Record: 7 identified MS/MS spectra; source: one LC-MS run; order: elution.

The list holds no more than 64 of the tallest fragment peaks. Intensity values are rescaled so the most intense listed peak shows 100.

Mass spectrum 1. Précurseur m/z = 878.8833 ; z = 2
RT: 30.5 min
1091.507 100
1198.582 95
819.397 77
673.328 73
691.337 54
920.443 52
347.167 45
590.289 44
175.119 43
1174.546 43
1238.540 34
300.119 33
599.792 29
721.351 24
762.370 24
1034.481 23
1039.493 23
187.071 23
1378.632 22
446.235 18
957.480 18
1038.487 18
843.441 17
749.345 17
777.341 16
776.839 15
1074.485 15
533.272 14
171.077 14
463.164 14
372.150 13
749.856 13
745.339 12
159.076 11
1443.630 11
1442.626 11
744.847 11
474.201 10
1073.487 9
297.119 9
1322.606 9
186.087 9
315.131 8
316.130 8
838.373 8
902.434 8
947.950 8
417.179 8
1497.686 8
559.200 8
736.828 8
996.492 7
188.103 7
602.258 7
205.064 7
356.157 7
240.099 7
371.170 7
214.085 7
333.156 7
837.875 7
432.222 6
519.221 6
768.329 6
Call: GEQGFM(ox)GNTGATGSVGDR (firm)
Modified residues: oxidation on M6
Chemical formula: C69H109N23O29S
Monoisotopic mass: 1755.7482 Da
Bond coverage: 15 of 17
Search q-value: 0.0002
Precursor neutral mass: 1755.752 Da
Peaks accounted for:
159.076  a2
175.119  y1
186.087  int(QG)
187.071  b2
205.064  int(M(ox)G)
297.119  b3-18
315.131  b3
333.156  int(QGF)
347.167  y3
372.150  b4
446.235  y4
519.221  b5
533.272  y5
590.289  y6
602.258  b6-64
673.328  y7-18
691.337  y7
745.339  y8-17
762.370  y8
776.839  y16-18(2+)
777.341  y16-17(2+)
819.397  y9
902.434  y10-18
920.443  y10
1034.481  y11
1073.487  y12-18
1074.485  y12-17
1091.507  y12
1174.546  y13-64
1238.540  y13
1378.632  y15-64
1442.626  y15
1443.630  y15+i

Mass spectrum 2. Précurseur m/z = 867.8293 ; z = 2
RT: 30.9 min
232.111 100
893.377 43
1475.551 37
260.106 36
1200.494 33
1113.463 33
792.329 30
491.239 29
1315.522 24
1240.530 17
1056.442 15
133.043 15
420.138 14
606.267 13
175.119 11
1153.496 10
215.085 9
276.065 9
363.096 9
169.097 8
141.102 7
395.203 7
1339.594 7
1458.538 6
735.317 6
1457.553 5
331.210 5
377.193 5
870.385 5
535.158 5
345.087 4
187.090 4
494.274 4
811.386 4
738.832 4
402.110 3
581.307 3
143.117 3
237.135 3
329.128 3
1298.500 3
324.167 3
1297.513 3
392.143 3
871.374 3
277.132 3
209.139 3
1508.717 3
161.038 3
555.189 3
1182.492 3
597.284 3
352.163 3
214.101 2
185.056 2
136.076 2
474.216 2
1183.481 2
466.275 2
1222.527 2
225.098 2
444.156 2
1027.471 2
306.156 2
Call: C(cam)VC(cam)DSGYTGEDC(cam)GVR (firm)
Modified residues: carbamidomethylation on C1, carbamidomethylation on C3 and carbamidomethylation on C12
Chemical formula: C66H103N21O28S3
Monoisotopic mass: 1733.6444 Da
Bond coverage: 11 of 14
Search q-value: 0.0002
Precursor neutral mass: 1733.644 Da
Peaks accounted for:
133.043  a1
136.076  imm. Y
175.119  y1
232.111  a2
260.106  b2
276.065  int(C(cam)D)
331.210  y3
345.087  int(C(cam)DS-18)
363.096  int(C(cam)DS)
392.143  a3
420.138  b3
474.216  y4-17
491.239  y4
606.267  y5
792.329  y7
893.377  y8
1056.442  y9
1113.463  y10
1182.492  y11-18
1200.494  y11
1297.513  y12-18
1298.500  y12-17
1315.522  y12
1457.553  y13-18
1458.538  y13-17
1475.551  y13

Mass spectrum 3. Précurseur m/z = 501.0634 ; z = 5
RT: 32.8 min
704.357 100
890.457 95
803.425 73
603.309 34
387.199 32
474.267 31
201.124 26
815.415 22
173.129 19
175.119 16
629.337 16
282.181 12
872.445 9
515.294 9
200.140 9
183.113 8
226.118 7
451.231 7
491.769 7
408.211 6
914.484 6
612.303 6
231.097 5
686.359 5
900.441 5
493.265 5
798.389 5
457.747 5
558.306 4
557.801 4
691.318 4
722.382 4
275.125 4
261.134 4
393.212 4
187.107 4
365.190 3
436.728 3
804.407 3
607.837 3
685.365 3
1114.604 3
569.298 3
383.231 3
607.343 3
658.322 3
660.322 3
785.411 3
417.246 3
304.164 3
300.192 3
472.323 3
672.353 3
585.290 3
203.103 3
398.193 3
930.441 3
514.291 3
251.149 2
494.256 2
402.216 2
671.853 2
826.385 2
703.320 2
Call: NLHHVDVDKTEVSLVWNKPDR (firm)
Modified residues: none
Chemical formula: C110H173N33O34
Monoisotopic mass: 2500.2823 Da
Bond coverage: 13 of 20
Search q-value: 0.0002
Precursor neutral mass: 2500.281 Da
Peaks accounted for:
175.119  y1
200.140  a2
282.181  int(VSL-18)
300.192  int(VSL)
365.190  b3
387.199  y3
408.211  b7(2+)
451.231  int(HVDV)
457.747  y7(2+)
514.291  y8(2+)
515.294  y4
557.801  y9(2+)
558.306  y9(2+)+i
607.343  y10(2+)
612.303  y5-17
629.337  y5
671.853  y11(2+)
672.353  y11(2+)+i
722.382  y12(2+)
785.411  b14-18(2+)
798.389  b7-17
815.415  b7
914.484  y7
930.441  b8
1114.604  y9

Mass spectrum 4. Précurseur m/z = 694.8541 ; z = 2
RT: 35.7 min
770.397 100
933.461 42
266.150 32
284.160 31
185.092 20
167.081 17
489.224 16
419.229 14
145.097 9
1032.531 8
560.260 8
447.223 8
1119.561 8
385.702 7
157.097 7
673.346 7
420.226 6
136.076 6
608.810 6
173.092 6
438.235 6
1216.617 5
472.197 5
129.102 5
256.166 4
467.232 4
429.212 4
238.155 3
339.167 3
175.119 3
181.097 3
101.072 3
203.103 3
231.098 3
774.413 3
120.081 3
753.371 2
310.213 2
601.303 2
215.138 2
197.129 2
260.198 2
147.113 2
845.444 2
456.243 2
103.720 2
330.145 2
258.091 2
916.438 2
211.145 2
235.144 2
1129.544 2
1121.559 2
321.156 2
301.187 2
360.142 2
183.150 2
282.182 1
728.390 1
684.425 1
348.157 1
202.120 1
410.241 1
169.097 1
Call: TAPSVYPLAPC(cam)GR (firm)
Modified residues: carbamidomethylation on C11
Chemical formula: C61H97N17O18S
Monoisotopic mass: 1387.6918 Da
Bond coverage: 9 of 12
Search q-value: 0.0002
Precursor neutral mass: 1387.694 Da
Peaks accounted for:
136.076  imm. Y
145.097  a2
157.097  int(PS-28)
167.081  int(PS-18)
169.097  int(AP)
173.092  b2
175.119  y1
183.150  int(PL-28)
185.092  int(PS)
211.145  int(PL)
258.091  int(PC(cam))
266.150  int(PSV-18)
282.182  int(PLA)
284.160  int(PSV)
339.167  b4-18
385.702  y7(2+)
438.235  b5-18
447.223  int(PSVY)
456.243  b5
467.232  y8(2+)
472.197  y4-17
489.224  y4
560.260  y5
601.303  b6-18
608.810  y11(2+)
673.346  y6
753.371  y7-17
770.397  y7
916.438  y8-17
933.461  y8
1032.531  y9
1119.561  y10
1216.617  y11

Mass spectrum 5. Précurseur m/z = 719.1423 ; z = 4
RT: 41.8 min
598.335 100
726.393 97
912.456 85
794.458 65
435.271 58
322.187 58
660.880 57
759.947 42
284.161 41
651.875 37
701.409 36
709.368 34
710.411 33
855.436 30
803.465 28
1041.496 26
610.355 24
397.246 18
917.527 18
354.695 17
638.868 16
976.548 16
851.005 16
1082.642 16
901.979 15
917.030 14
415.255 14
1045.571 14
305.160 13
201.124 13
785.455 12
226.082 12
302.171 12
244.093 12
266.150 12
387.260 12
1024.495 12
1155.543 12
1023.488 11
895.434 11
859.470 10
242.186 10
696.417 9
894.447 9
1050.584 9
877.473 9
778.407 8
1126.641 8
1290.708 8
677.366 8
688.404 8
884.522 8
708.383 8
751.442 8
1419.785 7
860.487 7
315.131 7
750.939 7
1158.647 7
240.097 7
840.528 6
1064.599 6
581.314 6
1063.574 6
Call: VTTLKPTVLEHTVVSLNEGEQYLFR (firm)
Modified residues: none
Chemical formula: C130H209N33O40
Monoisotopic mass: 2872.5335 Da
Bond coverage: 17 of 24
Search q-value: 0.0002
Precursor neutral mass: 2872.540 Da
Peaks accounted for:
201.124  b2
226.082  int(NE-18)
242.186  int(LK)
244.093  int(NE)
284.161  b3-18
302.171  b3
305.160  y2-17
315.131  int(GEQ)
322.187  y2
387.260  a4
397.246  b4-18
415.255  b4
435.271  y3
581.314  y4-17
598.335  y4
610.355  b11(2+)
651.875  b12-18(2+)
660.880  b12(2+)
677.366  int(PTVLEH)
701.409  b13-18(2+)
709.368  y5-17
710.411  b13(2+)
726.393  y5
750.939  b14-18(2+)
751.442  b14-18(2+)+i
759.947  b14(2+)
794.458  b15-18(2+)
803.465  b15(2+)
851.005  b16-18(2+)
855.436  y6
894.447  y7-18
895.434  y7-17
912.456  y7
917.030  b17(2+)
917.527  b17(2+)+i
1023.488  y8-18
1024.495  y8-18+i
1041.496  y8
1082.642  b10
1155.543  y9

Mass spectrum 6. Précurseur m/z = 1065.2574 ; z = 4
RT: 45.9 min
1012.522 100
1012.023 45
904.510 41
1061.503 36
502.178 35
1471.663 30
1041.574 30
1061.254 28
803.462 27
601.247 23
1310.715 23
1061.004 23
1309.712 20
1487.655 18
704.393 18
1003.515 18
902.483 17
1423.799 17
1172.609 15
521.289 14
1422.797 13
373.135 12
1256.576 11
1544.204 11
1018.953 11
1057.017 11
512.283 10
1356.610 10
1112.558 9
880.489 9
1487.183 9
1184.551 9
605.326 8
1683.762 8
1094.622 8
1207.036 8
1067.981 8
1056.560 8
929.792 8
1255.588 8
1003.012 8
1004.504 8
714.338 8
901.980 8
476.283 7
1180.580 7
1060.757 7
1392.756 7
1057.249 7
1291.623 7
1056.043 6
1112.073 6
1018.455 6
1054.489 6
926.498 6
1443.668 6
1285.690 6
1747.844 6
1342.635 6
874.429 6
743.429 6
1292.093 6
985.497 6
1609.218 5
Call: NADENELREIASEPDNTHVYNVAEFDLMHTVVESLTR (good)
Modified residues: none
Chemical formula: C181H281N51O66S
Monoisotopic mass: 4256.9920 Da
Bond coverage: 17 of 36
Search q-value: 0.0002
Precursor neutral mass: 4257.000 Da
Peaks accounted for:
373.135  int(ENE)
476.283  y4
512.283  y9-18(2+)
521.289  y9(2+)
605.326  y5
704.393  y6
803.462  y7
874.429  y15(2+)
904.510  y8
929.792  y24(3+)
1018.455  b18(2+)
1018.953  b18(2+)+i
1041.574  y9
1060.757  p-18(4+)
1061.004  p-17(4+)
1061.254  p-17(4+)+i
1061.503  p-17(4+)+2i
1067.981  b19(2+)
1112.073  y19(2+)
1172.609  y10
1180.580  y20(2+)
1184.551  b10
1255.588  b11
1285.690  y11
1342.635  b12
1443.668  a13
1471.663  b13
1487.183  b26(2+)
1609.218  b28(2+)
1683.762  b15
1747.844  y15

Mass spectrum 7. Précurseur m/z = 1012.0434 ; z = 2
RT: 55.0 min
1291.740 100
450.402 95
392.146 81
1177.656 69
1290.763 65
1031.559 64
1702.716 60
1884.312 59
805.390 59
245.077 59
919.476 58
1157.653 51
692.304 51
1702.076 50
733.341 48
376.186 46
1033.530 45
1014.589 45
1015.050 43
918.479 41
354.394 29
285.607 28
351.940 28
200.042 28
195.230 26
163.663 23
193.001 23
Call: EDFLDILYDIHYILIK (good)
Modified residues: none
Chemical formula: C98H147N19O27
Monoisotopic mass: 2022.0714 Da
Bond coverage: 5 of 15
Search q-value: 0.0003
Precursor neutral mass: 2022.072 Da
Peaks accounted for:
245.077  b2
376.186  int(DFL)
392.146  b3
733.341  b6
1014.589  y8
1177.656  y9
1290.763  y10

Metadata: In terms of species, the sample is from Sus scrofa domesticus. Porcine hearts decellularized and processed to ECM hydrogel; bottom-up proteomics digestion; LC-MS/MS on Q Exactive HF. The sample: material: decellularized heart extracellular matrix hydrogel. The proteins underwent trypsin digestion. Acquisition details: instrument Q Exactive HF, fragmentation HCD.